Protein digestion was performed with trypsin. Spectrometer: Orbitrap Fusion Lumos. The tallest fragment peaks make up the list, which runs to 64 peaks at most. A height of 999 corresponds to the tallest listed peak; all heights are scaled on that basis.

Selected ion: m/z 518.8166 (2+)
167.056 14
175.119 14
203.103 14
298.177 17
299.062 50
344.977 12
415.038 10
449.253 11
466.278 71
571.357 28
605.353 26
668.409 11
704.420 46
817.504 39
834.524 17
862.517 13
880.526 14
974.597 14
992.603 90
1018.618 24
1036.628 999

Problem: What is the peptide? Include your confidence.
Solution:
1) TTIVRPPPR: 0.99

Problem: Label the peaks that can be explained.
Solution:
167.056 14 ?
175.119 14 y1
203.103 14 b2
298.177 17 b3-18
299.062 50 ?
344.977 12 ?
415.038 10 ?
449.253 11 y4-17
466.278 71 y4
571.357 28 b5
605.353 26 y5-17
668.409 11 b6
704.420 46 y6-17
817.504 39 y7-17
834.524 17 y7
862.517 13 b8
880.526 14 ?
974.597 14 ?
992.603 90 ?
1018.618 24 ?
1036.628 999 prec